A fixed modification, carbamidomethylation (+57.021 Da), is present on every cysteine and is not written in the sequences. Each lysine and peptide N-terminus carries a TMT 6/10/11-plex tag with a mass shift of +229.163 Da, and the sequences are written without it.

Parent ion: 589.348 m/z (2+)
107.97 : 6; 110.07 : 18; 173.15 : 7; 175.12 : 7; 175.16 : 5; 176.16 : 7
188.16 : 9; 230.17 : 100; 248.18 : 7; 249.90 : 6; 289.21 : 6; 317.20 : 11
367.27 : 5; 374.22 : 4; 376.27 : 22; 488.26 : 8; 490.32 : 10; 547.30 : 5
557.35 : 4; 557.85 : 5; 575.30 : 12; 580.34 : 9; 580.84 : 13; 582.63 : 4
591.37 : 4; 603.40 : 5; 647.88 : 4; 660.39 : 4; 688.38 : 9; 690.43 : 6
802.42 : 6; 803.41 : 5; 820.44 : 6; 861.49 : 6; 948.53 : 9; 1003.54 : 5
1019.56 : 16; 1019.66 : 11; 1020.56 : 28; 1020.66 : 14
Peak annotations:
| m/z | ion |
|---|---|
| 376.27 | y1 |
| 490.32 | y2 |
| 603.40 | y3 |
| 690.43 | y4 |
| 861.49 | y6 |
| 317.20 | b1 |
| 374.22 | b2 |
| 488.26 | b3 |
| 575.30 | b4 |
| 688.38 | b5 |
| 802.42 | b6 |
| 289.21 | a1 |
| 547.30 | a4 |
| 660.39 | a5 |
| 580.34 | precursor-H2O^2+ |
| 580.84 | precursor-NH3^2+ |
| 230.17 | whole tag |
First choice: SGNSLNK 0.99
Calculated mass: 1176.6868 Da
Intensity explained: 56%
Bond coverage: 6 of 6
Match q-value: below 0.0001
Protein: Arf-GAP with GTPase, ANK repeat and PH domain-containing protein 2 (Agap2, Q3UHD9)
Position in protein: 681-687
Neutral mass: 1176.681 Da

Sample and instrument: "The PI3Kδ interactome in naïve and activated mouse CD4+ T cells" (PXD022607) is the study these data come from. The specimen is from Mus musculus. Enzymatic digestion was performed using trypsin. Recorded with HCD fragmentation (instrument: Q Exactive Plus).